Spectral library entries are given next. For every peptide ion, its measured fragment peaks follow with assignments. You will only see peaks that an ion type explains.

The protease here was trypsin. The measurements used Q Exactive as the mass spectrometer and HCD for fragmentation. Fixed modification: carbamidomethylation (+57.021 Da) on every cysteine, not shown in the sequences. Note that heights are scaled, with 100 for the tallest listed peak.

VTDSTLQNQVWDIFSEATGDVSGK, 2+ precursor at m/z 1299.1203
mz 129.103 intens 11 = y1-H2O
mz 147.113 intens 13 = y1
mz 201.124 intens 10 = b2
mz 204.135 intens 16 = y2
mz 243.109 intens 9 = internal QN
mz 286.104 intens 10 = internal TDS-H2O
mz 291.167 intens 55 = y3
mz 304.114 intens 7 = internal TDS
mz 316.151 intens 9 = b3
mz 371.165 intens 9 = internal QNQ
mz 390.236 intens 30 = y4
mz 486.220 intens 23 = b5-H2O
mz 504.231 intens 11 = b5
mz 505.263 intens 11 = y5
mz 562.284 intens 50 = y6
mz 599.305 intens 21 = b6-H2O
mz 617.317 intens 20 = b6
mz 646.307 intens 10 = y7-NH3
mz 663.332 intens 53 = y7
mz 727.364 intens 12 = b7-H2O
mz 734.369 intens 64 = y8
mz 745.374 intens 20 = b7
mz 842.393 intens 10 = b8-NH3
mz 859.419 intens 15 = b8
mz 863.412 intens 27 = y9
mz 950.444 intens 73 = y10
mz 969.464 intens 11 = b9-H2O
mz 970.450 intens 18 = b9-NH3
mz 1068.533 intens 9 = b10-H2O
mz 1069.520 intens 16 = b10-NH3
mz 1086.546 intens 25 = b10
mz 1097.514 intens 89 = y11
mz 1210.597 intens 36 = y12
mz 1290.609 intens 8 = precursor-NH3++
mz 1325.626 intens 55 = y13
mz 1511.707 intens 100 = y14
mz 1610.776 intens 38 = y15
mz 1721.819 intens 9 = y16-NH3
mz 1738.832 intens 12 = y16
mz 1852.886 intens 28 = y17
mz 1980.948 intens 11 = y18
Certainty: 99%

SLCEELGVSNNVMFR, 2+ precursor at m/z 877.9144
mz 120.081 intens 15 = immonium F
mz 133.043 intens 30 = immonium C(cam)
mz 173.129 intens 12 = a2
mz 175.120 intens 17 = y1
mz 201.124 intens 10 = b2
mz 290.081 intens 18 = internal CE
mz 322.188 intens 8 = y2
mz 361.154 intens 11 = b3
mz 419.124 intens 30 = internal CEE
mz 453.230 intens 15 = y3
mz 490.197 intens 8 = b4
mz 532.209 intens 6 = internal LCEE
mz 552.295 intens 5 = y4
mz 601.233 intens 7 = b5-H2O
mz 619.241 intens 11 = b5
mz 666.342 intens 5 = y5
mz 780.383 intens 11 = y6
mz 867.416 intens 56 = y7
mz 966.487 intens 17 = y8
mz 1006.477 intens 6 = y9-NH3
mz 1023.506 intens 100 = y9
mz 1136.587 intens 40 = y10
mz 1265.633 intens 23 = y11
mz 1394.675 intens 15 = y12
Certainty: 99%